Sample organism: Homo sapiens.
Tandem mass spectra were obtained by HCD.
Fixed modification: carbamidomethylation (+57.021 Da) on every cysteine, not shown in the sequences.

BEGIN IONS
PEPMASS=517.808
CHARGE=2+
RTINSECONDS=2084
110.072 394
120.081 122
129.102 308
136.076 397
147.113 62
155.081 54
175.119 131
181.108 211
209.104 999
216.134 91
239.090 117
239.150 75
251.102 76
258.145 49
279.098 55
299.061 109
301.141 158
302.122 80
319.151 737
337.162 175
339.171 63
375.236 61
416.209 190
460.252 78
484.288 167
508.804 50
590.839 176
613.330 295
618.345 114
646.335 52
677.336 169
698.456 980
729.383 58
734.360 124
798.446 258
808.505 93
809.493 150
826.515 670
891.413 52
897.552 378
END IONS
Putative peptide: HAQPIISIR, 99%
Theoretical neutral mass: 1033.6033 Da; Matched intensity: 59%; Bond coverage: 5 of 8; Source protein: Amyloid beta precursor protein binding family B member 1 (APBB1, O00213); Residues the ladder does not order: P4-I6, S7-I8
Fragment ions: 110.07 [imm. H], 175.12 [y1], 181.11 [a2], 209.10 [b2], 319.15 [b3-H2O], 337.16 [b3], 375.24 [y3], 508.80 [precursor-H2O(2+)], 698.46 [y6], 808.51 [y7-H2O], 809.49 [y7-NH3], 826.52 [y7], 897.55 [y8]